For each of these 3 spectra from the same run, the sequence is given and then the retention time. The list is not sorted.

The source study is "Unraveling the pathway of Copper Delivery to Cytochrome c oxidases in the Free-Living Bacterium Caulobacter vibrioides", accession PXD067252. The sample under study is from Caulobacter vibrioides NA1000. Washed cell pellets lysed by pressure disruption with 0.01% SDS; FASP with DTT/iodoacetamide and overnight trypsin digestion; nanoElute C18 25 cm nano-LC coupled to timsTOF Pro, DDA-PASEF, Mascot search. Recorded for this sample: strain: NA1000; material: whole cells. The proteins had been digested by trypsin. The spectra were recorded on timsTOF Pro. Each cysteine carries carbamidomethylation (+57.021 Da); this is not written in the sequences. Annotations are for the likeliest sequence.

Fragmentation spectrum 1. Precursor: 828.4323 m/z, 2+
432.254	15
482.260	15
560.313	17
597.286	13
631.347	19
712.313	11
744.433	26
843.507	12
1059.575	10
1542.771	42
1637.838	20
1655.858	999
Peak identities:
432.254 → y4
482.260 → b5
560.313 → y5
597.286 → b6
631.347 → y6
712.313 → b7
744.433 → y7
843.507 → y8
1059.575 → y10
1542.771 → y15
1655.858 → p
Likeliest peptide: LPDGVDDTVLAQSIGR (prob. 99%)
RT (min): 38.2

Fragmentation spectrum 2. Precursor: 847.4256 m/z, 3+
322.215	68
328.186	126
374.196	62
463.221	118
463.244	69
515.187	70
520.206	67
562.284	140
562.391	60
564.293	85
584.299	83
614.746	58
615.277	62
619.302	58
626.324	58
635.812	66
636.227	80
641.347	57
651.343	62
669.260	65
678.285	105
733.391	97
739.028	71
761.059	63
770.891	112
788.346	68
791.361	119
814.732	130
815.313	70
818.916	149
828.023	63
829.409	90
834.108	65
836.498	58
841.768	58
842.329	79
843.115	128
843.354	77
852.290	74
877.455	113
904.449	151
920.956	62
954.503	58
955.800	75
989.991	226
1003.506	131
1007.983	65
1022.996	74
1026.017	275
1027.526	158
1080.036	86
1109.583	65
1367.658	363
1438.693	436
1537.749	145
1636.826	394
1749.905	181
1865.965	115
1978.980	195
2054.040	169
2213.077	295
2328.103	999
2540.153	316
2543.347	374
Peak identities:
328.186 → b3
463.221 → int LDYA
562.284 → b5
635.812 → y10++
678.285 → y5
791.361 → b7
818.916 → y14++
904.449 → b8
989.991 → y17++
1003.506 → b9
1367.658 → y11
1438.693 → y12
1537.749 → y13
1636.826 → y14
1749.905 → b16
1978.980 → y17
2213.077 → y19
2328.103 → y20
Likeliest peptide: VLDYADNLVVAPWGHVIVCEDR (prob. 99%)
RT (min): 43.9

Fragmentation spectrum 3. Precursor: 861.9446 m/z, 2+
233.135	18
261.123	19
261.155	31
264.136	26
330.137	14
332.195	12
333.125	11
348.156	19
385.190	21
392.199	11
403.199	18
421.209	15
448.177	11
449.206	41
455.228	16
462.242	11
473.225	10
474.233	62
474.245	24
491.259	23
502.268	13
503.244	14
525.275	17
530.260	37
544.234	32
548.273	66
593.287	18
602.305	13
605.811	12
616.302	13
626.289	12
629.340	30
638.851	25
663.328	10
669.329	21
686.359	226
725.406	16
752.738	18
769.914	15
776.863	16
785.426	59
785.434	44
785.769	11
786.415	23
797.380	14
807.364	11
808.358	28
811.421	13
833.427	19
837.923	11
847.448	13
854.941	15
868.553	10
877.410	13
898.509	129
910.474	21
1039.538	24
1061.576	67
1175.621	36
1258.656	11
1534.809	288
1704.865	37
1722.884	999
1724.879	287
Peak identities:
261.155 → y2
348.156 → int SPY
421.209 → a4
449.206 → b4
455.228 → y4-H2O
474.233 → int PYVN
530.260 → b5-H2O
548.273 → b5
629.340 → y5
669.329 → y6-NH3
686.359 → y6
785.426 → y7
807.364 → b7-H2O
808.358 → b7-NH3
811.421 → y14++
898.509 → y8
1061.576 → y9
1175.621 → y10
1534.809 → y13
1722.884 → p
Likeliest peptide: TSPYVNYLVGRPDNK (prob. 99%)
RT (min): 31.9